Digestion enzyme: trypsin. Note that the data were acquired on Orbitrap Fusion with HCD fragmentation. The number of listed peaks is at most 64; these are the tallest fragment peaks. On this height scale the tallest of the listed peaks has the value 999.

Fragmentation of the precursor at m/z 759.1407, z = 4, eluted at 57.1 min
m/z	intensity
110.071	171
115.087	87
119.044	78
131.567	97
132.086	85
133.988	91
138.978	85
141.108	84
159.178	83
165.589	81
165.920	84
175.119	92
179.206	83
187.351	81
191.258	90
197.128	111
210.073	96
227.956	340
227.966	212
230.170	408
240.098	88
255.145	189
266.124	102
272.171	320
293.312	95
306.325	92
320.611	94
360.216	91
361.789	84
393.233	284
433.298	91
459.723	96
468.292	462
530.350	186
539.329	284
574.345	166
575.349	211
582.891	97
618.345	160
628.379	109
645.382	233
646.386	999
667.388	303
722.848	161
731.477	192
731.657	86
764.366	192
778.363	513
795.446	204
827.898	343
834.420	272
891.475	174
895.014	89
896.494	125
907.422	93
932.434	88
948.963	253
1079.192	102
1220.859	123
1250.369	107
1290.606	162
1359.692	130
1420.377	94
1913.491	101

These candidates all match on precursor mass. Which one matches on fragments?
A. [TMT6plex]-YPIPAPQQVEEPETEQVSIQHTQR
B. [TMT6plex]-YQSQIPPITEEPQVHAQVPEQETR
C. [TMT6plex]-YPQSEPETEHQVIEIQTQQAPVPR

[TMT6plex]-YPQSEPETEHQVIEIQTQQAPVPR, labeled C.

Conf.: 0.99
Interpreted peaks:
110.071,imm(H)
175.119,y_1
230.170,tag ion
255.145,y_2-NH3
272.171,y_2
393.233,b_1
468.292,y_4
539.329,y_5
618.345,b_3
667.388,y_6
778.363,b_11 2+
795.446,y_7
827.898,b_12 2+
834.420,b_5
896.494,y_8
948.963,b_14 2+
1290.606,b_9